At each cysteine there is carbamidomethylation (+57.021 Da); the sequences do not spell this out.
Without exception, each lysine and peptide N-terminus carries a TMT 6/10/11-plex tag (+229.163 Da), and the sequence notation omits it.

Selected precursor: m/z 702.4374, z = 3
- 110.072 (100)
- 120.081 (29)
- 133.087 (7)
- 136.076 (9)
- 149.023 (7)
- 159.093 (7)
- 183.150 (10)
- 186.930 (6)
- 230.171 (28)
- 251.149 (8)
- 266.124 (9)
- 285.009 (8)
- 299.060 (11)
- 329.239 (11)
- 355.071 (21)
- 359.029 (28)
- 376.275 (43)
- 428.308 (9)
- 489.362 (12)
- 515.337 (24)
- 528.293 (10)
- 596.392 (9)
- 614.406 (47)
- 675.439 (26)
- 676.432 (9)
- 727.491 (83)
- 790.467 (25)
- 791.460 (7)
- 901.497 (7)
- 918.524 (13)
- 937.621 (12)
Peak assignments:
376.275: y1
489.362: y2
675.439: y3
790.467: y4
918.524: y5
528.293: y6^2+
329.239: b1
428.308: b2
515.337: b3
614.406: b4
727.491: b5
937.621: b7
901.497: y5-NH3
596.392: b4-H2O
251.149: internal-LH
266.124: internal-HQ
110.072: immonium H
159.093: immonium W
230.171: tag ion
Top candidate: VVSVLPILHQDWLK
Estimated probability: 99%
Chemical formula: C95[13C]8H167N21[15N]2O23
Monoisotopic mass: 2104.2814 Da
Matched intensity: 76%
Precursor neutral mass: 2104.290 Da

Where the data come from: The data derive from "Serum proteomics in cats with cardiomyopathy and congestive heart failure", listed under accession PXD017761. organism=Felis catus. Recorded for this sample: material: serum. Digested with trypsin. MS/MS acquired on Q Exactive.